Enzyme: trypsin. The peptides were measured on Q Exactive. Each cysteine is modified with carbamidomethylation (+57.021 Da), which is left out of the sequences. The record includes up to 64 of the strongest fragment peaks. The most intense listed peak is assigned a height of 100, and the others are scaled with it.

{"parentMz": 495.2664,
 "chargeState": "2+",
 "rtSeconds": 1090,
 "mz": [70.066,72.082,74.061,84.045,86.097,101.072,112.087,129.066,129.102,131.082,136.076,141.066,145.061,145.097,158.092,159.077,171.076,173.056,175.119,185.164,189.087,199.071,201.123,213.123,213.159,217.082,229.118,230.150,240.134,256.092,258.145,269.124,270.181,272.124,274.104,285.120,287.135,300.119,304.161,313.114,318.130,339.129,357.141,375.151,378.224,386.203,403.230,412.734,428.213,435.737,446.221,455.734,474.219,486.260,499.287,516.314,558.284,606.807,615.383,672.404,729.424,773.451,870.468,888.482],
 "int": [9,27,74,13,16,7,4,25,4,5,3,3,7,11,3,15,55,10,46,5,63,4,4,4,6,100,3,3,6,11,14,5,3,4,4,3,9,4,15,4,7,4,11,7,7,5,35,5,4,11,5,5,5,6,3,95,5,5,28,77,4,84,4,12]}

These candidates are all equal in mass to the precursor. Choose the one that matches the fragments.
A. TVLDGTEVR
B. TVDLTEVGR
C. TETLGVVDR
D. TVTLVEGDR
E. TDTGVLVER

TDTGVLVER, choice E. Matches among the b and y ions: 5 for A, 3 for B, 2 for C, 3 for D and 12 for E.

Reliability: 0.99
Annotation:
m/z 217.082: b2+
m/z 516.314: y4+
m/z 773.451: y7+
m/z 672.404: y6+
m/z 74.061: a1+
m/z 189.087: a2+
m/z 175.119: y1+
m/z 403.230: y3+
m/z 615.383: y5+
m/z 72.082: V immonium
m/z 86.097: L/I immonium
m/z 304.161: y2+
m/z 159.077: int(TG)
m/z 258.145: int(TGV)
m/z 84.045: E-H2O immonium
m/z 888.482: y8+
m/z 435.737: y8-H2O++
m/z 357.141: b4-H2O+
m/z 256.092: int(DTG-H2O)
m/z 287.135: y2-NH3+
m/z 375.151: b4+
m/z 378.224: y7-H2O++
m/z 318.130: b3+
m/z 240.134: int(TGV-H2O)
m/z 213.159: int(VL)
m/z 486.260: parent-H2O++
m/z 185.164: int(VL-CO)
m/z 474.219: b5+
m/z 386.203: y3-NH3+
m/z 446.221: a5+
m/z 131.082: int(TG-CO)
m/z 300.119: b3-H2O+
m/z 112.087: R-NH3 immonium
m/z 199.071: b2-H2O+
m/z 870.468: y8-H2O+
m/z 274.104: int(DTG)
m/z 201.123: int(VE-CO)
m/z 499.287: y4-NH3+
m/z 141.066: int(TG-H2O)
m/z 229.118: int(VE)
m/z 270.181: int(GVL)
m/z 158.092: y1-NH3+